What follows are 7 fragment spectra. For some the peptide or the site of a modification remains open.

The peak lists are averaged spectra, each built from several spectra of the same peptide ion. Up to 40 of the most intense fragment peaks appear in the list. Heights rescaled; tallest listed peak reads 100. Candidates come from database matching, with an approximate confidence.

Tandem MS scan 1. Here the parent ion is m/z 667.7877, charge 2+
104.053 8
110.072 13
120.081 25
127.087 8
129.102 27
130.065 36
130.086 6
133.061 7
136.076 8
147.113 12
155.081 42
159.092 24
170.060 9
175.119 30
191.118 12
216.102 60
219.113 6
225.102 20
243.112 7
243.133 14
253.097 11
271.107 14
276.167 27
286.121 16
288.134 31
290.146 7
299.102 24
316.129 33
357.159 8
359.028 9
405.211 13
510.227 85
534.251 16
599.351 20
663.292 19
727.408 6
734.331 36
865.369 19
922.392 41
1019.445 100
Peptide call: WEPGMAEEETR
Est. probability: 99%
Also possible: none found
Modifications: none | Species: Escherichia coli
Annotation: 1019.445 [y9] | 510.227 [y9 2+] | 155.081 [PG internal] | 922.392 [y8] | 734.331 [y6] | 316.129 [b2] | 288.134 [a2] | 175.119 [y1] | 276.167 [y2] | 159.092 [immonium W] | 865.369 [y7] | 663.292 [y5] | 286.121 [PGM internal] | 534.251 [y4] | 405.211 [y3] | 104.053 [immonium M] | 127.087 [PG-CO internal] | 357.159 [PGMA internal]

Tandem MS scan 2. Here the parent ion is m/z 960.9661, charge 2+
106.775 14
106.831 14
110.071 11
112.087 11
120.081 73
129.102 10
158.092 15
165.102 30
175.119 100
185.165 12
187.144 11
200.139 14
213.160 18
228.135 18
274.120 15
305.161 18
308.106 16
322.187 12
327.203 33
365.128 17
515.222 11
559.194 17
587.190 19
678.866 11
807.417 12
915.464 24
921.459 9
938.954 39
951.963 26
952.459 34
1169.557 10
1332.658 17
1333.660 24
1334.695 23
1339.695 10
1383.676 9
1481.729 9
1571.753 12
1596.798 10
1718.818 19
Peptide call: FC(cam)GAEGLNNVITLSTFR, carrying a sodium ion in place of a proton (+21.982 Da) at an undetermined site
Est. probability: 90%
Also possible: none found
Species: Escherichia coli
Annotation: 175.119 [y1] | 120.081 [immonium F] | 952.459 [precursor-NH3 2+] | 327.203 [NVI internal] | 951.963 [precursor-H2O 2+] | 587.190 [b5] | 213.160 [VI internal] | 228.135 [LN internal] | 305.161 [y2-NH3] | 559.194 [a5] | 365.128 [b3] | 308.106 [b2] | 158.092 [y1-NH3] | 200.139 [LN-CO internal] | 185.165 [VI-CO internal] | 807.417 [y15 2+] | 322.187 [y2] | 112.087 [immonium R-NH3] | 1596.798 [y15-NH3]

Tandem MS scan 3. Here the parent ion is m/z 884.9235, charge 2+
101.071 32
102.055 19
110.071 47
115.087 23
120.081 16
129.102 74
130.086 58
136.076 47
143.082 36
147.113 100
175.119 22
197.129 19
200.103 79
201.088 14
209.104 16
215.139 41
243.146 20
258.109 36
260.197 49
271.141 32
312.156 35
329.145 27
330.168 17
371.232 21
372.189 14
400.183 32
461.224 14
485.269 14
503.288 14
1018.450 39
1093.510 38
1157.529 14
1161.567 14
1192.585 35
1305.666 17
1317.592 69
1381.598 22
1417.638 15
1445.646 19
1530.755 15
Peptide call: AAGAELVGM(ox)EDLADQIK + a sodium ion in place of a proton (+21.982 Da) (site open)
Est. probability: 99%
Also possible: none found
Species: Escherichia coli
Annotation: 147.113 [y1] | 200.103 [b3] | 129.102 [y1-H2O] | 1317.592 [b14-CH4SO] | 130.086 [y1-NH3] | 260.197 [y2] | 1018.450 [b11-CH4SO] | 1093.510 [y10-CH4SO] | 143.082 [b2] | 258.109 [GAE internal] | 1192.585 [y11-CH4SO] | 400.183 [b5] | 101.071 [immonium Q] | 271.141 [b4] | 329.145 [AGAE internal] | 115.087 [a2] | 1381.598 [b14] | 371.232 [y3-NH3] | 243.146 [a4] | 102.055 [immonium E] | 1445.646 [b15-CH4SO] | 1305.666 [y12-CH4SO] | 372.189 [a5] | 503.288 [y4] | 485.269 [y4-H2O]

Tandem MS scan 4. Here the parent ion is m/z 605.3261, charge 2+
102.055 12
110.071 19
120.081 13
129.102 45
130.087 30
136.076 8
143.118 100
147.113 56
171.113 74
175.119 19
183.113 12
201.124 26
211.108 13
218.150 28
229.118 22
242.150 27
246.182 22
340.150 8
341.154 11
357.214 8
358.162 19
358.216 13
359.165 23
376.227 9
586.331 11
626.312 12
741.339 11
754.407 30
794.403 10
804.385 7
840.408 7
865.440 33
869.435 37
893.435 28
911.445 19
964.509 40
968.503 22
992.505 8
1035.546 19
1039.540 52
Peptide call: AVAVDSGVTAVAK with a sodium ion in place of a proton (+21.982 Da); the site is not settled
Est. probability: 99%
Also possible: none found
Species: Escherichia coli
Annotation: 143.118 [a2] | 171.113 [b2] | 147.113 [y1] | 1039.540 [y11] | 129.102 [y1-H2O] | 964.509 [a11] | 869.435 [y9] | 865.440 [a10] | 130.087 [y1-NH3] | 218.150 [y2] | 893.435 [b10] | 242.150 [b3] | 201.124 [y2-NH3] | 968.503 [y10] | 992.505 [b11] | 804.385 [b9-H2O]

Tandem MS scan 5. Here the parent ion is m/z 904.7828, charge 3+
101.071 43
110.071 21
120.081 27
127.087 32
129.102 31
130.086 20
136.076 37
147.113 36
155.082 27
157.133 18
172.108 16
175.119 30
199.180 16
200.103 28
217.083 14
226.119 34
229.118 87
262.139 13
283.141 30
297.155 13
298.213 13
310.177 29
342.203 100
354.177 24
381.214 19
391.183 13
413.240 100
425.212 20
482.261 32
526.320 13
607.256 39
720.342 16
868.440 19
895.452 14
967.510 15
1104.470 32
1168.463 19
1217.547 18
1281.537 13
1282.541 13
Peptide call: GPQAALAEISGLDANSEVVSEAVTAYK with a sodium ion in place of a proton (+21.982 Da) (unlocalised)
Est. probability: 90%
Also possible: none found
Annotation: 101.071 [immonium Q] | 136.076 [immonium Y] | 147.113 [y1] | 127.087 [a2] | 482.261 [y4] | 129.102 [y1-H2O] | 283.141 [b3] | 310.177 [y2] | 155.082 [b2] | 354.177 [b4] | 130.086 [y1-NH3] | 425.212 [b5] | 381.214 [y3] | 868.440 [y8] | 967.510 [y9] | 297.155 [PQA internal]

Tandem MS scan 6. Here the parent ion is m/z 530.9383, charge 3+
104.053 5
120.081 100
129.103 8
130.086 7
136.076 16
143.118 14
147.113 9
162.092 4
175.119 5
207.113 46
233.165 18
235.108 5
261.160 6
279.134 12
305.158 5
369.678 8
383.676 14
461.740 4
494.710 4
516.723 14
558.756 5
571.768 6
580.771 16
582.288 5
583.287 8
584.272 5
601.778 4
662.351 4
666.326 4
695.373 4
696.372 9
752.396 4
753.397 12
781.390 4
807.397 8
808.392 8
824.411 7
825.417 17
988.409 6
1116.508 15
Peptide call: FLAVPAEALVYTMK, carrying a potassium ion in place of a proton (+37.956 Da) at an undetermined site
Est. probability: 60%
Also possible: none found
Annotation: 120.081 [immonium F] | 233.165 [a2] | 580.771 [y10 2+] | 136.076 [immonium Y] | 147.113 [y1] | 129.103 [y1-H2O] | 130.086 [y1-NH3] | 571.768 [y10-H2O 2+] | 261.160 [b2] | 104.053 [immonium M]

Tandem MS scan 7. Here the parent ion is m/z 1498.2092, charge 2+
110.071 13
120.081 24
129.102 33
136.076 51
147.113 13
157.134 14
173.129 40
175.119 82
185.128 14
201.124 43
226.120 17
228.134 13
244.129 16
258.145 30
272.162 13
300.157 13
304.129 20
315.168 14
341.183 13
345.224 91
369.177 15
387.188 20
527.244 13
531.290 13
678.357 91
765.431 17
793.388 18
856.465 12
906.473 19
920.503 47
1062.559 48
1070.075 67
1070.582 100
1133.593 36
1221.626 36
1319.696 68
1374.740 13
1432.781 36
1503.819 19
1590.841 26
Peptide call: APAMM(ox)AGHSLGEYSALVC(cam)AGVIDFADAVR
Est. probability: 55%
Also possible: APAM(ox)MAGHSLGEYSALVC(cam)AGVIDFADAVR [35%]
These differ only in where the modification sits.
Species: Escherichia coli
Annotation (best match): 678.357 [y6] | 345.224 [y3] | 175.119 [y1] | 136.076 [immonium Y] | 1062.559 [y10] | 1133.593 [y11] | 258.145 [SLG internal] | 120.081 [immonium F] | 387.188 [SLGE internal] | 906.473 [y8] | 793.388 [y7] | 300.157 [LGE internal] | 531.290 [y5] | 110.071 [immonium H] | 272.162 [SAL internal] | 228.134 [AGV internal]

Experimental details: Species sampled: Escherichia coli. Fragmentation type: HCD.